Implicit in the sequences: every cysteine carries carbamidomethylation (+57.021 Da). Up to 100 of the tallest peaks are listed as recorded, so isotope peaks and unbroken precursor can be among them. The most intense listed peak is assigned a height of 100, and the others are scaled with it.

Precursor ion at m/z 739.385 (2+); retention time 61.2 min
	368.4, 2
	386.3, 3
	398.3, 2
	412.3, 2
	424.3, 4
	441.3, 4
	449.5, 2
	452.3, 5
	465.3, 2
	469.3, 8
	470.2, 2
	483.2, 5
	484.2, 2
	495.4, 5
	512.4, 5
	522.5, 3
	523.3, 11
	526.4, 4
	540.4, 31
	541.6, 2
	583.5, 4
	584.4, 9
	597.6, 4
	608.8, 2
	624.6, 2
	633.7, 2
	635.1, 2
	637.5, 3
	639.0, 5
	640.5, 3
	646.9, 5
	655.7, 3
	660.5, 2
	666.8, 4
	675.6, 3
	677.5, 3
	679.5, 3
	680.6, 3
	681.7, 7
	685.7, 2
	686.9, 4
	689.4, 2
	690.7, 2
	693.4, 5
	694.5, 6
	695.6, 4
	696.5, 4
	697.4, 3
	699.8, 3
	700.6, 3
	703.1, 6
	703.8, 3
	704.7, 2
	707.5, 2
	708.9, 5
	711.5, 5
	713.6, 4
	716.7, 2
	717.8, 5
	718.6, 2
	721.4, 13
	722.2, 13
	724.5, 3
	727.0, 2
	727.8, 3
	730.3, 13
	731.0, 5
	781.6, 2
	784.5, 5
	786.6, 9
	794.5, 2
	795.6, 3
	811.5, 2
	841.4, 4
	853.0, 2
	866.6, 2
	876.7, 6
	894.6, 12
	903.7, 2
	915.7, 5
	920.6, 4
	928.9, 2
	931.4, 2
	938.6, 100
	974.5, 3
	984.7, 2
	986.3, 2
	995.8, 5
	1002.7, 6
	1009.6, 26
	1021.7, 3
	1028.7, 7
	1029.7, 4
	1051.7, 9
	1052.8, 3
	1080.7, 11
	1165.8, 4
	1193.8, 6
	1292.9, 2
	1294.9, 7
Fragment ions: y3 +HTE (386.3); y4 +P (483.2); y5 +T (584.4); y6 +I (697.4); y7 +S (784.5); y8 +G (841.4); y9 +P (938.6); y10 +A (1009.6); y11 +A (1080.7); y13 +VL (1292.9); b4 (398.3); b5 +A (469.3); b6 +A (540.4); b7 +P (637.5); b8 +G (694.5); b9 +S (781.6); b10 +I (894.6); y4-H2O (465.3); y6-H2O (679.5); b5-NH3 (452.3); b6-H2O (522.5); b6-NH3 (523.3); b8-NH3 (677.5); b10-H2O (876.7); a5 (441.3); a6 (512.4); precursor-H2O^2 (730.3); b5 isotope (470.2); y4 isotope (484.2)
Peptide call: GQVLAAPGSITPHTE [99%]
Mods: none
Intensity explained: 51%
Cleavages seen: 10 of 14
Organism: Staphylococcus aureus
Neutral mass: 1476.755 Da
Termini: one end was not made by the enzyme
Order taken from the database: G1-Q2, V3-L4, H13-E15

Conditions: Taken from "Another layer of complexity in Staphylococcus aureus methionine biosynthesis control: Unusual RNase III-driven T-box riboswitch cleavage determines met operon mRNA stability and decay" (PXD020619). The sample comes from Staphylococcus aureus subsp. aureus str. Newman. Proteins were digested with trypsin. The peptide ions were fragmented by CID. Fragment masses are of low resolution, good to about 0.5 m/z.